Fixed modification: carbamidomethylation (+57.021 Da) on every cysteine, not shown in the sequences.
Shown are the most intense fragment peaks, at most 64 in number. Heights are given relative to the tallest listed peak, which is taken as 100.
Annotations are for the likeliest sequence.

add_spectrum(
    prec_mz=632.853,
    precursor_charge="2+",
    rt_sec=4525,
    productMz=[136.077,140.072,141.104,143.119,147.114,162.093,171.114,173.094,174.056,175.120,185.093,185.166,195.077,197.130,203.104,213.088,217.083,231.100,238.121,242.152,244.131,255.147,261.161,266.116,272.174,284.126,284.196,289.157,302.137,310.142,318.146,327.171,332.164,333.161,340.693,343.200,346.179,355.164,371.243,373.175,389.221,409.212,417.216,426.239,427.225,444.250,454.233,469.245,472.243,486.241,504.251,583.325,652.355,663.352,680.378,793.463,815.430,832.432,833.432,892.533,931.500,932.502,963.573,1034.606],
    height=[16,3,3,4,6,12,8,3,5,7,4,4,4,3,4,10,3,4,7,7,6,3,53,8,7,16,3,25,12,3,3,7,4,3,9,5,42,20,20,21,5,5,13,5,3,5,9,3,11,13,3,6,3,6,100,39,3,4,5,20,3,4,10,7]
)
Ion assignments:
y1 +R 175.120
y2 +P 272.174
y3 +V 371.243
y5 +PD 583.325
y6 +P 680.378
y6²⁺ 340.693
y7 +I 793.463
y8 +V 892.533
y9 +A 963.573
y10 +A 1034.606
b2 +ET 231.100
b3 +A 302.137
b4 +A 373.175
b5 +V 472.243
y2-NH3 255.147
y4-NH3 469.245
y6-NH3 663.352
b2-H2O 213.088
b3-H2O 284.126
b4-H2O 355.164
b5-H2O 454.233
a2 203.104
a5 444.250
int AV-CO 143.119
int AV 171.114
int TA 173.094
int VP 197.130
int AAV 242.152
int TAA 244.131
int PPD 310.142
int TAAV 343.200
int PPDV 409.212
Candidates:
- ETAAVIPPDVPR (confidence 99%)
Modifications: none | Elemental formula: C56H93N15O18 | Theoretical neutral mass: 1263.6823 Da | Cleavages seen: 9 of 11 | Observed mass: 1263.691 Da | Order taken from the database: E1-T2, P8-D9

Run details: The sample was sourced from Bombyx mori. The peptides result from digestion with trypsin. Spectra were acquired by HCD fragmentation; the instrument was Orbitrap Exploris 480.